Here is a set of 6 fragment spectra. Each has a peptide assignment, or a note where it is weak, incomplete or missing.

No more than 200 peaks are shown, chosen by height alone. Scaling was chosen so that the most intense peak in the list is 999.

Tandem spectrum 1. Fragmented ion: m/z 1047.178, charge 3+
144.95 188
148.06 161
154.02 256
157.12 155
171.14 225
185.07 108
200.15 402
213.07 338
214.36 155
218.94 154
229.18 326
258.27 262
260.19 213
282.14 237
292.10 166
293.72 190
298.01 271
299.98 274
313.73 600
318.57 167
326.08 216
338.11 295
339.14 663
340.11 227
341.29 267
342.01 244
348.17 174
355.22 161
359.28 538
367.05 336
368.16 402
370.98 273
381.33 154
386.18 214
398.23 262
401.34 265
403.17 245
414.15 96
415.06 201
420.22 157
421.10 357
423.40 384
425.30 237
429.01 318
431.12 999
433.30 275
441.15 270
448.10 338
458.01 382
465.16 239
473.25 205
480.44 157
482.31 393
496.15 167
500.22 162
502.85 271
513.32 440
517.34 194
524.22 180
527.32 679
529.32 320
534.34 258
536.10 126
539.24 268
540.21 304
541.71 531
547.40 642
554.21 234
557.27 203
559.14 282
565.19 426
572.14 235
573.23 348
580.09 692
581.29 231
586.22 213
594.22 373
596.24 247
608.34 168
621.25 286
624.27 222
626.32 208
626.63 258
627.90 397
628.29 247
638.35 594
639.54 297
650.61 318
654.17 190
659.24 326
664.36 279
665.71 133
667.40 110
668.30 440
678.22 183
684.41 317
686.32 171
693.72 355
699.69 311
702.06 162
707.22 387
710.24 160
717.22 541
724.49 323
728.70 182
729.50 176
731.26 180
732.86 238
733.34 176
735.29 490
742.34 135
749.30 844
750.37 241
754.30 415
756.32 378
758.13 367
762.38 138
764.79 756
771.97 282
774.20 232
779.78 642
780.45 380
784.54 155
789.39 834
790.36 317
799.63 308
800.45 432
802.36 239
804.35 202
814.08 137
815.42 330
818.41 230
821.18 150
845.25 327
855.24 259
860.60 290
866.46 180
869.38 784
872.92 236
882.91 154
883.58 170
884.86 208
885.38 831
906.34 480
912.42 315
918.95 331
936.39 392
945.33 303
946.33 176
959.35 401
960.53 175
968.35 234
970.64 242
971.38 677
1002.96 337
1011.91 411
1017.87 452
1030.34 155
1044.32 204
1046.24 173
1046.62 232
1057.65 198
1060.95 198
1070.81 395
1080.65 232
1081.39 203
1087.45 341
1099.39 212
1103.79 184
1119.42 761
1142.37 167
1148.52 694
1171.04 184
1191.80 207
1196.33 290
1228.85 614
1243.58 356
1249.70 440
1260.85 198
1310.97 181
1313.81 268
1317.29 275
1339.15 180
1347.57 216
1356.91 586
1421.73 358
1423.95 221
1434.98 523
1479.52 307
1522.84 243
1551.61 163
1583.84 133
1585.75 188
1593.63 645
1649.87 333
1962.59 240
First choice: no reliable match
Neutral mass: 3138.512 Da

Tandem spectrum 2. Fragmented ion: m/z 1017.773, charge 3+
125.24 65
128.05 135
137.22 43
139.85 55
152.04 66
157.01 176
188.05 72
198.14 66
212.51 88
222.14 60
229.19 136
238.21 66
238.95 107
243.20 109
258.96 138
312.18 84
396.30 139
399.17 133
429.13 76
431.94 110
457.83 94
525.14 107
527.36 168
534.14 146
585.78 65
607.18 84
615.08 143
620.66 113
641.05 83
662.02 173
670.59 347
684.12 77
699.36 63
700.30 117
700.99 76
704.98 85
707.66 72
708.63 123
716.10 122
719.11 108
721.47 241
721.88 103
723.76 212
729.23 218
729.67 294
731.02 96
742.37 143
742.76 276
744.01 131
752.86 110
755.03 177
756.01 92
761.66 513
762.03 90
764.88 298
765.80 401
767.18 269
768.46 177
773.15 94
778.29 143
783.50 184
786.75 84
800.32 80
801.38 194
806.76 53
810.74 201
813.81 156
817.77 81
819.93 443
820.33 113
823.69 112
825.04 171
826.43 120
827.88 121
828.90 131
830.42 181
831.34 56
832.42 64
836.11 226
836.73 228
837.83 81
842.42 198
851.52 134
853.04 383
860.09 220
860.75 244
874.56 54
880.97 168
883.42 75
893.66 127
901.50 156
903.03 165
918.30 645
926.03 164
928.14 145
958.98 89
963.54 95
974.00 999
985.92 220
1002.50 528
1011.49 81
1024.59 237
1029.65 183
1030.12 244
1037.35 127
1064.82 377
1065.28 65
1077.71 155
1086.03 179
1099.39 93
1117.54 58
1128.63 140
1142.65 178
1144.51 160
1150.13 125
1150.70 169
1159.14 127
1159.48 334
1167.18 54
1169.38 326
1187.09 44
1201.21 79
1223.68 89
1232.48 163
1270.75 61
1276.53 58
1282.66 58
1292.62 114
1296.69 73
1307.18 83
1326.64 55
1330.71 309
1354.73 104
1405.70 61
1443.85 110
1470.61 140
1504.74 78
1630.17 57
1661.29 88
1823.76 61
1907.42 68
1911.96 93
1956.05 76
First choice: unidentified
Neutral mass: 3050.297 Da

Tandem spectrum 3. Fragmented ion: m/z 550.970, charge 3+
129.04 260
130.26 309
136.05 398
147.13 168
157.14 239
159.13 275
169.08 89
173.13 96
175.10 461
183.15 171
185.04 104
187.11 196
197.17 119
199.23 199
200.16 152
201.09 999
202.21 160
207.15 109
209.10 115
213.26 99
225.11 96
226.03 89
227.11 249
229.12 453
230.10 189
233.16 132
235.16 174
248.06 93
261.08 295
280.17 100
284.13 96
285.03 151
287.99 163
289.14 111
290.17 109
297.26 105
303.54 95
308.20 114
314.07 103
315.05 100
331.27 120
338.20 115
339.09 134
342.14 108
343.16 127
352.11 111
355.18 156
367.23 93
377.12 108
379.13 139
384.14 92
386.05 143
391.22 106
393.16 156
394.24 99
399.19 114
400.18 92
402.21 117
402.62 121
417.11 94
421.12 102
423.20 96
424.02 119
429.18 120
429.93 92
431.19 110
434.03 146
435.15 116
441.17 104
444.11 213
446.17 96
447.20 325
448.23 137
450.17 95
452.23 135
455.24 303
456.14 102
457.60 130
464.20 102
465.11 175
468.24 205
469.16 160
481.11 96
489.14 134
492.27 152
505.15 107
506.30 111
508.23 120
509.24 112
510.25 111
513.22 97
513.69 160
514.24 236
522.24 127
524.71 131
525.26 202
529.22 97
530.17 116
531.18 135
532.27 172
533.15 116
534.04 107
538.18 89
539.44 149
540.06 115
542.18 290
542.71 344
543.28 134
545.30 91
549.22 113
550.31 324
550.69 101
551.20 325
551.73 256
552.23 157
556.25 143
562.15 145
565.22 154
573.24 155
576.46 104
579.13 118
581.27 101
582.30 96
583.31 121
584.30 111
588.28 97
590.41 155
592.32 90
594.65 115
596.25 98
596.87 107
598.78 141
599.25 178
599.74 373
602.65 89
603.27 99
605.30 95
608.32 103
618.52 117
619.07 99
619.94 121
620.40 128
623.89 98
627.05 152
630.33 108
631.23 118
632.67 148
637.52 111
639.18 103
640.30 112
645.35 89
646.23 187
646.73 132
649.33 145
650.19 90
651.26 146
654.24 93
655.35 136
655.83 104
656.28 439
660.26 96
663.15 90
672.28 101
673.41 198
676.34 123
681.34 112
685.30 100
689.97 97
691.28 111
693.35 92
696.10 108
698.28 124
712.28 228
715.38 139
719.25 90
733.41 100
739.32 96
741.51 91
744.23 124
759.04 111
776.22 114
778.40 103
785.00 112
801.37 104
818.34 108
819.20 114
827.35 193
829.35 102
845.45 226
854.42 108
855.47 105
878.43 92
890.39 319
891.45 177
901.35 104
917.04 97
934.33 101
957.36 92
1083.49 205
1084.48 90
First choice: DLILLGHAQAATWNK
Conf.: 0.90
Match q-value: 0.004
Neutral mass: 1649.888 Da
Annotation: {"147.13": "y1 +K", "261.08": "y2 +N", "447.20": "y3 +W", "818.34": "y7", "1083.49": "y10 +GHA", "542.71": "y10 2+", "655.35": "y12 2+ +LL", "229.12": "b2 +DL", "342.14": "b3 +I", "455.24": "b4 +L", "201.09": "a2", "159.13": "Imm-W", "456.14": "b4 M+1", "1084.48": "y10 M+1"}

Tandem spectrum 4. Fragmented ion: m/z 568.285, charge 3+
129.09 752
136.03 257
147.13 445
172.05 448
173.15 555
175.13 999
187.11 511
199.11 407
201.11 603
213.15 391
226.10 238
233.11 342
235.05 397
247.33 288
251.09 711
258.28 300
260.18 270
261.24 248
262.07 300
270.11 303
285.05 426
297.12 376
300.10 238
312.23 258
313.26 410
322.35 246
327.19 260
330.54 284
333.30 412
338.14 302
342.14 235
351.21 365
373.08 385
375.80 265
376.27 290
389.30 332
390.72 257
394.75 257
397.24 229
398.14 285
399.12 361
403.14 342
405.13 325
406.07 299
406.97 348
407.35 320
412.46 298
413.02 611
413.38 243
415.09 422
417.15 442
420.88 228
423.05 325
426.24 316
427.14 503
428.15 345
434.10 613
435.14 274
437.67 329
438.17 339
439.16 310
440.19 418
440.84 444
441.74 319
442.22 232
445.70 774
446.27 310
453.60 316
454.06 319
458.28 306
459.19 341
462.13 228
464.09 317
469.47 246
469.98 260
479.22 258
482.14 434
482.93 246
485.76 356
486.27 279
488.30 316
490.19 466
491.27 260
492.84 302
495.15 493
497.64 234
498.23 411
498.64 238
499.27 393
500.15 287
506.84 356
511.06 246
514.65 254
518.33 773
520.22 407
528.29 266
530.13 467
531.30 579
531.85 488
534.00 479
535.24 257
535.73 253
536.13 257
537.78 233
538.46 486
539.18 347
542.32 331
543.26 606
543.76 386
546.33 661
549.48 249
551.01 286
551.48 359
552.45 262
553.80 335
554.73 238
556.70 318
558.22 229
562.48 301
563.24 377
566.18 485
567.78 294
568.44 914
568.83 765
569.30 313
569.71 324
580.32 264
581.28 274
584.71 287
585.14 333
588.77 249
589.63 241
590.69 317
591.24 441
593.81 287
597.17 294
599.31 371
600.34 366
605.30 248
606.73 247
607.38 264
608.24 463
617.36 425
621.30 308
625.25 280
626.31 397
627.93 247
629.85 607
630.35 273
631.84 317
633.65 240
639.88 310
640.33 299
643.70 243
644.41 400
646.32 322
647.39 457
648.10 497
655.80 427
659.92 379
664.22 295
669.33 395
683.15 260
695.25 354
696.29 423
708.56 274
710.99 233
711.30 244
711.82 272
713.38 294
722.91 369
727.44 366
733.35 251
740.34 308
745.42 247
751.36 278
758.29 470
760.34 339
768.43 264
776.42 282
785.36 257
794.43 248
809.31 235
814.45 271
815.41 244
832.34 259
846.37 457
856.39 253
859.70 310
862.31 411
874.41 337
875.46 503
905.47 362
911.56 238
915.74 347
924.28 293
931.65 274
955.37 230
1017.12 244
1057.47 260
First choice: not identified
Neutral mass: 1701.833 Da

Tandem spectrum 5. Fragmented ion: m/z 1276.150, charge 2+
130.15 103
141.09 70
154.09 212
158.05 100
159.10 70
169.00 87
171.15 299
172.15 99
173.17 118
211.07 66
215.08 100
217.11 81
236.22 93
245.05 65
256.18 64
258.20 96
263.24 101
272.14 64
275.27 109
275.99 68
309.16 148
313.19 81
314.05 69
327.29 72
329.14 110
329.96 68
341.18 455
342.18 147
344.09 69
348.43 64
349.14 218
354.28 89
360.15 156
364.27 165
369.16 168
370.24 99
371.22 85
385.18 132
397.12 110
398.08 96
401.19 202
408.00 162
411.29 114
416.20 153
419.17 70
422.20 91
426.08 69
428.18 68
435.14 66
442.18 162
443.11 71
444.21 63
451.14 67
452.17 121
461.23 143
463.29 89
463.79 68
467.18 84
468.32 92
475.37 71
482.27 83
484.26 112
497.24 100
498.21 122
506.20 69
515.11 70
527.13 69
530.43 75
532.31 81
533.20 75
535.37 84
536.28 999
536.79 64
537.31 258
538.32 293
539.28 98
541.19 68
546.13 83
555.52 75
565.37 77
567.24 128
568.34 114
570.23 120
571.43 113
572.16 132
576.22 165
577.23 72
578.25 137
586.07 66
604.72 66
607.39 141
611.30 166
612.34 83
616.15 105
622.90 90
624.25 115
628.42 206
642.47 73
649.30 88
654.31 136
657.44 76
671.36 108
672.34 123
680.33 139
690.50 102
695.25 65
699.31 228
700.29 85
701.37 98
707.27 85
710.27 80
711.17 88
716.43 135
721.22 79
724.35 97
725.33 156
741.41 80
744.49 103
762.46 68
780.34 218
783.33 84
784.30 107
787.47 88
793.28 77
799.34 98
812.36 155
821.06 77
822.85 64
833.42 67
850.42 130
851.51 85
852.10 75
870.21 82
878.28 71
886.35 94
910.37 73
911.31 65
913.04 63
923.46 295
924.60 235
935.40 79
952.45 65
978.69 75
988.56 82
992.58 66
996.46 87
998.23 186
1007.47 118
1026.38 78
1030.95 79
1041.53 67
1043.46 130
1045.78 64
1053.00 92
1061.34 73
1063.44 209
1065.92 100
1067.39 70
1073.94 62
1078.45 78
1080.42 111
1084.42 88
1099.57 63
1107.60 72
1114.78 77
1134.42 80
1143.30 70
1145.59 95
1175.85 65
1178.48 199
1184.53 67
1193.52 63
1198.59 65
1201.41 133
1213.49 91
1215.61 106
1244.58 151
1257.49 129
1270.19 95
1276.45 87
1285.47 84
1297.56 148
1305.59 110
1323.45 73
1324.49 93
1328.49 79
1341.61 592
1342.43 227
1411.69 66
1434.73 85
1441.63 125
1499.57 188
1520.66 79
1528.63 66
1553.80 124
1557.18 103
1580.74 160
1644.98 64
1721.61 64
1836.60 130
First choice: NLSEAILAGELVPYGTPTYESAQK
Conf.: 0.90
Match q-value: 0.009
Neutral mass: 2550.285 Da
Annotation: {"275.27": "y2 +QK", "725.33": "y6", "923.46": "y8 +PT", "1244.58": "y11 +YGT", "1341.61": "y12 +P", "671.36": "y12 2+", "1553.80": "y14 +LV", "515.11": "b5", "628.42": "b6 +I", "741.41": "b7 +L", "812.36": "b8 +A", "329.14": "y3-NH3", "1007.47": "y9-NH3", "211.07": "b2-NH3", "426.08": "b4-H2O", "497.24": "b5-H2O", "498.21": "b5-NH3", "611.30": "b6-NH3", "724.35": "b7-NH3", "1193.52": "b12-NH3", "416.20": "a4 or y4-NH3", "612.34": "b6-NH3 M+1", "1342.43": "y12 M+1"}

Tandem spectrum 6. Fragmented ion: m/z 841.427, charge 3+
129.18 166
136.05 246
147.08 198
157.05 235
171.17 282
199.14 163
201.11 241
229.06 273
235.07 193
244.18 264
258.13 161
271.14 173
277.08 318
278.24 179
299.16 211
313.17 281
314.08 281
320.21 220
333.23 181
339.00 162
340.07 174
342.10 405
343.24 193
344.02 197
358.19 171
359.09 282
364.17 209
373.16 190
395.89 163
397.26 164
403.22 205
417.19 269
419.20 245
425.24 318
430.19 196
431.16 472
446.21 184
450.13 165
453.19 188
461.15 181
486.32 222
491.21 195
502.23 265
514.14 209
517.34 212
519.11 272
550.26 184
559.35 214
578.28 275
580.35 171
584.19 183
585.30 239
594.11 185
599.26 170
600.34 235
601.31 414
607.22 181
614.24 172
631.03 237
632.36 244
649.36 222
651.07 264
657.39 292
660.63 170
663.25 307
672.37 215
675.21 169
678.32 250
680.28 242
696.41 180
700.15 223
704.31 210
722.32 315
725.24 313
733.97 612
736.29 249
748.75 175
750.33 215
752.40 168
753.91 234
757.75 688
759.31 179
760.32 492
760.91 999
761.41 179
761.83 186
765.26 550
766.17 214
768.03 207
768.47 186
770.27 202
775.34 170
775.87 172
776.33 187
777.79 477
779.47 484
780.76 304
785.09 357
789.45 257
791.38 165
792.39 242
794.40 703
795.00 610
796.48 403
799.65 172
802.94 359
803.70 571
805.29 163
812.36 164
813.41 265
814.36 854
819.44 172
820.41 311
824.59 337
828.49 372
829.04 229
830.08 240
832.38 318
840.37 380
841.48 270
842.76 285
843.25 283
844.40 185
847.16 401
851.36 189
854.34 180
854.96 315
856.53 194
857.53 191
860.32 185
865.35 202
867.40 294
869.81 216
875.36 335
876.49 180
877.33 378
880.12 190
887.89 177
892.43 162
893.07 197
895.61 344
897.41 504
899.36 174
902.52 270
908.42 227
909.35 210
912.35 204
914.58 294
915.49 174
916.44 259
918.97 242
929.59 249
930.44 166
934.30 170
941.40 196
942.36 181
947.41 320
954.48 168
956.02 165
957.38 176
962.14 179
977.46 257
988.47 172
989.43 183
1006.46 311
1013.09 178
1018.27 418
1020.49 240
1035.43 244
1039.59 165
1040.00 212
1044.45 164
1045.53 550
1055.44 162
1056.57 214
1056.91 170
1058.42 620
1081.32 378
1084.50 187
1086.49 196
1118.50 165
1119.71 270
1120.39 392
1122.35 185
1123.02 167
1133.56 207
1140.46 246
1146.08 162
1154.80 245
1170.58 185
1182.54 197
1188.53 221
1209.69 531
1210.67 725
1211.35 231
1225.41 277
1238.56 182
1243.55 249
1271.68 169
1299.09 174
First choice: none found
Neutral mass: 2521.259 Da

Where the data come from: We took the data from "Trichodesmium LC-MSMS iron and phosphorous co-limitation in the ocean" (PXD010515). This sample is of Trichodesmium erythraeum IMS101 origin. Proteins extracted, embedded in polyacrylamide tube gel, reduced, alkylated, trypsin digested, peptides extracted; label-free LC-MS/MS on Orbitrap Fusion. Recorded for this sample: strain: IMS101. Protein cleavage by trypsin. The spectra were recorded on Orbitrap Fusion. Fragment tolerance: 0.5 m/z.